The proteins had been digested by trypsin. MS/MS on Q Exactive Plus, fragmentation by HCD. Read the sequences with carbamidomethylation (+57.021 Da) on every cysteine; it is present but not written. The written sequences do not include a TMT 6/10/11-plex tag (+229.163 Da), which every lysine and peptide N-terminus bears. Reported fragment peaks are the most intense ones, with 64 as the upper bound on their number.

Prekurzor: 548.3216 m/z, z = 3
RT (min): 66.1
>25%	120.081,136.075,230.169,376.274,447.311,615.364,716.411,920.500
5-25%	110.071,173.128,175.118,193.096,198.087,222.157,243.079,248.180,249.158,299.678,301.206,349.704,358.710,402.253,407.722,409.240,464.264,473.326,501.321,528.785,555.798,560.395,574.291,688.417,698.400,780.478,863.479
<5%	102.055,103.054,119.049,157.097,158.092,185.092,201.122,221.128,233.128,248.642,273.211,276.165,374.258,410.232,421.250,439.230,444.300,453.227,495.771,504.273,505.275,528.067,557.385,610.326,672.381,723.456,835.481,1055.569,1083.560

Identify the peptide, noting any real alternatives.
1. ATVNTFGYIAK - near certain

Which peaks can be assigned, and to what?
120.08 → imm. F
136.08 → imm. Y
173.13 → internal-TV-CO
201.12 → internal-TV
230.17 → cleaved tag
273.21 → a1
301.21 → b1
374.26 → a2
376.27 → y1
402.25 → b2
447.31 → y2
473.33 → a3
501.32 → b3
560.40 → y3
615.36 → b4
688.42 → a5
698.40 → b5-H2O
716.41 → b5
723.46 → y4
780.48 → y5
835.48 → a6
863.48 → b6
920.50 → b7
1055.57 → a8
1083.56 → b8

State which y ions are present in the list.
y1, y2, y3, y4 and y5.